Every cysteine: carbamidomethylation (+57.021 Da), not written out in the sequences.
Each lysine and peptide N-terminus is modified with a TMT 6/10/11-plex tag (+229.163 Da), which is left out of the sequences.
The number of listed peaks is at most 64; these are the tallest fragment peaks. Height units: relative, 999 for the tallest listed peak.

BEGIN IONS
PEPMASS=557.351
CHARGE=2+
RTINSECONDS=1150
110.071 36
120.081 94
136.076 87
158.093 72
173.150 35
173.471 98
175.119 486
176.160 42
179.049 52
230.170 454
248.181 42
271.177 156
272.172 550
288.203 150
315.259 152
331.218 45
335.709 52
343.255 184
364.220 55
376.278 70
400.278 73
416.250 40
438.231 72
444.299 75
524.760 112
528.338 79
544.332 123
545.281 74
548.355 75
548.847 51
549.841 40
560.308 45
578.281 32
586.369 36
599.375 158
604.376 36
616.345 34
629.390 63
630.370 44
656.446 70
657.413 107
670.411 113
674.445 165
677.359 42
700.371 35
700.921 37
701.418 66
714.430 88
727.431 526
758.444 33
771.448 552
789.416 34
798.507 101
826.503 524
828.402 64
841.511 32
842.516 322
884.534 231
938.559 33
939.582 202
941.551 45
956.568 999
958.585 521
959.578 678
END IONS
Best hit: LGGAAAGVLR, probability 0.99
Modifications: only the fixed ones; Chemical formula: C46[13C]4H89N14[15N]O13; Monoisotopic mass: 1112.6869 Da; Bonds covered: 9 of 9; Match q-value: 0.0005; Protein match: Acyl-coenzyme A oxidase (CHLRE_16g689050v5, A0A2K3CU56); Protein's organism: Chlamydomonas reinhardtii; Measured neutral mass: 1112.687 Da; Order not shown by the fragments: none
Labelled peaks:
y(1)	175.119
y(2)	288.203
y(4)	444.299
y(6)	586.369
y(7)	657.413
y(8)	714.430
y(9)	771.448
b(1)	343.255
b(2)	400.278
b(4)	528.338
b(5)	599.375
b(6)	670.411
b(7)	727.431
b(8)	826.503
b(9)	939.582
y(1)-NH3	158.093
y(2)-NH3	271.177
a(1)	315.259
a(8)	798.507
prec-H2O++	548.355
prec-NH3++	548.847
whole tag	230.170

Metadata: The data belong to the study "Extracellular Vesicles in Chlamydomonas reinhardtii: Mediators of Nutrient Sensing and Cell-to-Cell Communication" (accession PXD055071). Sample organism: Chlamydomonas reinhardtii. Protein cleavage by trypsin. Mass spectrometer: Orbitrap Fusion. Fragmentation method: HCD.